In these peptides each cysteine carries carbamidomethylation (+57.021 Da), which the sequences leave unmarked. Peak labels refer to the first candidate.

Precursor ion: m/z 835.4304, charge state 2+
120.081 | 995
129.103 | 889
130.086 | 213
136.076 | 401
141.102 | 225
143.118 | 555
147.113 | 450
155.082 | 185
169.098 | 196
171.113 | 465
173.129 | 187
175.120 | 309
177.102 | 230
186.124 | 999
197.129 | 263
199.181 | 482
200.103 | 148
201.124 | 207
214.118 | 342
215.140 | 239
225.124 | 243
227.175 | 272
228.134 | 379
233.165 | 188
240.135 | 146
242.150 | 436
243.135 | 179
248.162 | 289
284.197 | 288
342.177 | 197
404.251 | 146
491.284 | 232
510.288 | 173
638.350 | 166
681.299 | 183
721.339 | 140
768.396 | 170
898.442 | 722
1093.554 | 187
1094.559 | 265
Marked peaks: 147.11 [y1 +K], 898.44 [y8], 227.18 [b2 +LI], 129.10 [y1-H2O], 130.09 [y1-NH3], 201.12 [y2-NH3], 199.18 [a2], 284.20 [int. ILG], 681.30 [int. PPAHYD], 136.08 [immonium Y]
First choice: LILGLMMPPAHYDAK
Assignment confidence: 60%
Alternatives: anything else, 40%
Neutral mass: 1668.846 Da
Probable co-eluting peptide: NVQAEEMVEFSSGLK (2+, m/z 834.41): 214.12 [b2], 342.18 [b3], 404.25 [y4], 491.28 [y5], 638.35 [y6]

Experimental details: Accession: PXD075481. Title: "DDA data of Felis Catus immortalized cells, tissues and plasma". Taxonomy: Felis catus. Sample conditions: material: brain tissue; health: healthy. Digestion protease: trypsin. Fragment spectra were generated by HCD and measured on Q Exactive HF.